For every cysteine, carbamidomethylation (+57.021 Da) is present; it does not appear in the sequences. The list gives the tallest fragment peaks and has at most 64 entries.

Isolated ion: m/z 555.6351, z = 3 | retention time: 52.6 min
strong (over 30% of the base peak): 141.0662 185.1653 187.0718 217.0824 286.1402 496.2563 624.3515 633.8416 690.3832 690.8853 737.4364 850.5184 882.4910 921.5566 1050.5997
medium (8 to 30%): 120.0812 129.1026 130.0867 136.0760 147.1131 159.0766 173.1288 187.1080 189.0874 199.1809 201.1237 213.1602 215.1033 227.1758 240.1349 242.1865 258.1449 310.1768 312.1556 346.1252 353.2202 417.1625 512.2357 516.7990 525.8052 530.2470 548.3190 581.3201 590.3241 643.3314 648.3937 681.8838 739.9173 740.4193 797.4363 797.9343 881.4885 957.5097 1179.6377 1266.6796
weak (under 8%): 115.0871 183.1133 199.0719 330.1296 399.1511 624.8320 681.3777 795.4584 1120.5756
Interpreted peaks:
y1-H2O 129.1026
y1-NH3 130.0867
immonium Y 136.0760
y1 147.1131
a2 159.0766
int(LS-CO) 173.1288
int(LS-H2O) 183.1133
int(VL-CO) 185.1653
b2 187.0718
int(DV-CO) 187.1080
int(SE-CO) 189.0874
int(SE-H2O) 199.0719
int(IL-CO) 199.1809
int(LS) 201.1237
int(VL) 213.1602
int(DV) 215.1033
int(SE) 217.0824
int(IL) 227.1758
int(LK) 242.1865
a3 258.1449
b3 286.1402
y2 310.1768
int(EEA) 330.1296
int(SEE) 346.1252
int(SEEA) 417.1625
y3 496.2563
y8-H2O²⁺ 516.7990
y8²⁺ 525.8052
y9-H2O²⁺ 581.3201
y9²⁺ 590.3241
y4 624.3515
y10-H2O²⁺ 624.8320
y10²⁺ 633.8416
y11-H2O²⁺ 681.3777
y11-H2O²⁺+i 681.8838
y11²⁺ 690.3832
y11²⁺+i 690.8853
y5 737.4364
y12²⁺ 739.9173
y12²⁺+i 740.4193
y13²⁺ 797.4363
y13²⁺+i 797.9343
y6 850.5184
y7 921.5566
y8 1050.5997
y9 1179.6377
y10 1266.6796
Match: ADVLSEEAILKWYK
Match confidence: very strong
Other contenders: none close
Formula: C78H121N17O23; Theoretical neutral mass: 1663.8821 Da; Precursor mass error: +0.8 ppm; Explained intensity: 83%; Backbone bonds with an ion: 13 of 13; From protein: eIF5-mimic protein 1 (BZW2, Q9Y6E2); Observed mass: 1663.883 Da; Stretches of unproven order: none

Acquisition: Material from Homo sapiens was analysed. Enzyme: trypsin. Tandem mass spectra were obtained by HCD.